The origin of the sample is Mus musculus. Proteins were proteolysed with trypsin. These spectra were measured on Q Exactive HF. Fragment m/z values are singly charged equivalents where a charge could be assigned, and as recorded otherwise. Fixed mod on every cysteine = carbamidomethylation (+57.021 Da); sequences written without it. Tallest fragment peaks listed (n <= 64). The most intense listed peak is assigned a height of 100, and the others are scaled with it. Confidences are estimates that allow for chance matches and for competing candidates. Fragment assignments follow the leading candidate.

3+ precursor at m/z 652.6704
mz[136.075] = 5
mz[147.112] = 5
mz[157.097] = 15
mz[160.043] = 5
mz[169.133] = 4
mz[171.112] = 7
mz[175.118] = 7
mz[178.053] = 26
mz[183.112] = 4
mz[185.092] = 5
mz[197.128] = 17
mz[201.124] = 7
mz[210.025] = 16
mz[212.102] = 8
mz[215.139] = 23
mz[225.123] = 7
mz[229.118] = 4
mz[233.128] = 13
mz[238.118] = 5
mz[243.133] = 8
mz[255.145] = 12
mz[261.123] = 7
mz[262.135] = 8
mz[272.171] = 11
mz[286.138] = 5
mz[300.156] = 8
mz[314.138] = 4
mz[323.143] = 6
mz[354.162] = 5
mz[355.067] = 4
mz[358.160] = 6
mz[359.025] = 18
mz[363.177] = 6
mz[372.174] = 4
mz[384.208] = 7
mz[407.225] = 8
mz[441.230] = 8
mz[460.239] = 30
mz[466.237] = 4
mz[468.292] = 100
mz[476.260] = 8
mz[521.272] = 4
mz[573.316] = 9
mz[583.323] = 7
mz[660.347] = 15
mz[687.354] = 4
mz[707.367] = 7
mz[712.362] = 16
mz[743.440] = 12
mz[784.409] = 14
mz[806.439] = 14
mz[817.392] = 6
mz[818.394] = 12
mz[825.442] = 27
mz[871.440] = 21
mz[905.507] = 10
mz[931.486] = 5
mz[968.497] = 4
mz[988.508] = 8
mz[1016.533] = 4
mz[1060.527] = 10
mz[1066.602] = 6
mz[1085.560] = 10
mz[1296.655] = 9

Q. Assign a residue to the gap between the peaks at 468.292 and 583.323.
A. Observed difference: 115.031. Matching residue: aspartate (D). Residue mass: 115.027.

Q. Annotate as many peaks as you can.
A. y1+ = 175.118; y2+ = 272.171; y4+ = 468.292; y5+ = 583.323; y6+ = 712.362; y7+ = 825.442; y8+ = 988.508; y9+ = 1085.560; y11+ = 1296.655; b2+ = 185.092; b6+ = 660.347; b8+ = 871.440; b9+ = 968.497; y2-NH3+ = 255.145; a2+ = 157.097; LED internal = 358.160; PQH internal = 363.177; PQHI internal = 476.260; PPQHI internal = 573.316; PQHIPN internal = 687.354; imm(Y) = 136.075

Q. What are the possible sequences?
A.
  SPPQHIPNPYLEDPVPR [99%]